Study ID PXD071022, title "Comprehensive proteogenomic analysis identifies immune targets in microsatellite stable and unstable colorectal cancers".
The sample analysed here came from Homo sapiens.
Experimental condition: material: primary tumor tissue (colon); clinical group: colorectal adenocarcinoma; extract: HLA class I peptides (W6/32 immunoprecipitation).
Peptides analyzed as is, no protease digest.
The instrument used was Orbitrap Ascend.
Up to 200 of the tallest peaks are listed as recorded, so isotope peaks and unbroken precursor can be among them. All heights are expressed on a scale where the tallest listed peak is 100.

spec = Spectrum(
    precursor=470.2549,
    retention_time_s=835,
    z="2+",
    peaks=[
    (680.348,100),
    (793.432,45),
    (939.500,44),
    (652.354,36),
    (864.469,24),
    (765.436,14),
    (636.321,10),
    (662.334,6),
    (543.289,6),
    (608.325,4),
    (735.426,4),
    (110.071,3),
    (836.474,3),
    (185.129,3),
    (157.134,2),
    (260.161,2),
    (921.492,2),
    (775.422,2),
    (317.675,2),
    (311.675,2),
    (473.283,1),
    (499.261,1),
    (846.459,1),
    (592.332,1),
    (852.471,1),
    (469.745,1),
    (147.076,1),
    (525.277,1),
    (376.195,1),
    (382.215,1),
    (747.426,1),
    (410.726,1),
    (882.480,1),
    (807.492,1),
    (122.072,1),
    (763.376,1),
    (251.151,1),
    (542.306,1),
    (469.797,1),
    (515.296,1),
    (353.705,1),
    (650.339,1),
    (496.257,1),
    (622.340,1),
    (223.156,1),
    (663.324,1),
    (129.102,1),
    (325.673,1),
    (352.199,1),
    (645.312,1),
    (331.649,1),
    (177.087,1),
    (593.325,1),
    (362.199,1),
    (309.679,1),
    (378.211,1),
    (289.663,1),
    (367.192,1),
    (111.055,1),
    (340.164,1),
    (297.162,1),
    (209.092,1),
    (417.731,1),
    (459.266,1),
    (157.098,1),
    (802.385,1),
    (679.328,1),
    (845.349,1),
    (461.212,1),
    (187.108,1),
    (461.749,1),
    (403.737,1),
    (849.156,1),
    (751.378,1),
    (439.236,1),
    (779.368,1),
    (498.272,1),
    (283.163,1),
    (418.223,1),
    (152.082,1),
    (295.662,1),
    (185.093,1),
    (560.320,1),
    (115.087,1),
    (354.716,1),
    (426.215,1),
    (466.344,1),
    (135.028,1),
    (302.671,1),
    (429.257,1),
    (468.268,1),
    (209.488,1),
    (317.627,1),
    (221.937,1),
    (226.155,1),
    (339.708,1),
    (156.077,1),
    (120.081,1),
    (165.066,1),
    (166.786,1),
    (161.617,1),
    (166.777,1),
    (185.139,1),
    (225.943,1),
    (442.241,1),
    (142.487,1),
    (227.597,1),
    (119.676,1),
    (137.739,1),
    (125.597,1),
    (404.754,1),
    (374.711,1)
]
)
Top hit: SPRTTHLAG
Certainty: secure
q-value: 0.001
Protein: Coiled-coil domain-containing protein 9 (CCDC9, Q9Y3X0)
Residues: 510-518
Taxon: Homo sapiens
Residues the ladder does not order: R3-T4
Peak assignments: y2 = 147.076; y3 = 260.161; y5 = 498.272; y7++ = 378.211; y8 = 852.471; b2 = 185.093; b4 = 442.241; b5 = 543.289; b6 = 680.348; b7 = 793.432; b8 = 864.469; y8-H2O++ = 417.731; y8-NH3++ = 418.223; b5-H2O = 525.277; b6-H2O = 662.334; b6-NH3 = 663.324; b7-H2O = 775.422; b8-H2O = 846.459; a2 = 157.098; a5 = 515.296; a6 = 652.354; a7 = 765.436; a8 = 836.474; precursor = 939.500; int LA-CO = 157.134; int LA = 185.129; int HL-CO = 223.156; int HL = 251.151; int TTH = 340.164; int THL = 352.199; imm H = 110.071